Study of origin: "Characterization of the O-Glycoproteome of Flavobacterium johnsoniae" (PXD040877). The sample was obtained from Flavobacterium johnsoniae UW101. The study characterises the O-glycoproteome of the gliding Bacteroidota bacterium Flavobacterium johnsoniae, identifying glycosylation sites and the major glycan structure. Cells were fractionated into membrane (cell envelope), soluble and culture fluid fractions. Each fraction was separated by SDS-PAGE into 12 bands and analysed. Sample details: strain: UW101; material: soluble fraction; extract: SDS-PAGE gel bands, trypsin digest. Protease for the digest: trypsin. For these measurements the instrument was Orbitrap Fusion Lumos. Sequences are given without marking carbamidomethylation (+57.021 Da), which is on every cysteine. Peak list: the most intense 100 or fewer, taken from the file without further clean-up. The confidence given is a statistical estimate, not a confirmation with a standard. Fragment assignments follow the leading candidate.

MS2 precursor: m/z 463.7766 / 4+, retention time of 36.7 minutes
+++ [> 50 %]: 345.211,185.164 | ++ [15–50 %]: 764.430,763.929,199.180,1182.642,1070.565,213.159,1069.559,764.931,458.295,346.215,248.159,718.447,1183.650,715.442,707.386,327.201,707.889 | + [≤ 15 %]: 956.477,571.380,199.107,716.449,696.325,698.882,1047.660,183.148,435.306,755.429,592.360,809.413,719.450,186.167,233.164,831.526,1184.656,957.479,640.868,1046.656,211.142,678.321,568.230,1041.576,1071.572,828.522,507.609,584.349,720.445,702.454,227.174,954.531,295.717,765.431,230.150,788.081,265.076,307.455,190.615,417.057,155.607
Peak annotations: 248.159 is y2 +TK, 345.211 is y3 +P, 458.295 is y4 +L, 571.380 is y5 +L, 718.447 is y6 +F, 831.526 is y7 +I, 1046.656 is y9 +SK, 592.360 is y10^2 +H, 707.386 is y12^2 +DD, 763.929 is y13^2 +L, 213.159 is b2 +IV, 230.150 is y2-H2O, 327.201 is y3-H2O, 640.868 is y11-H2O^2, 185.164 is a2, 183.148 is int(LP-CO), 199.107 is int(PT), 199.180 is int(IL-CO), 211.142 is int(LP), 227.174 is int(IL), 186.167 is a2 M+1, 346.215 is y3 M+1, 707.889 is y12^2 M+1, 719.450 is y6 M+1, 764.430 is y13^2 M+1, 764.931 is y13^2 M+2, 765.431 is y13^2 M+3
Leading candidate: IVILDDHSKIFLLPTK - firm, 99%
Modified residues: none
Calculated mass: 1851.0870 Da
Precursor mass error: -5.2 ppm
Explained intensity: 65%
Taxon: Flavobacterium johnsoniae
Neutral mass: 1851.077 Da
Residues the ladder does not order: I1-V2, S8-K9, T15-K16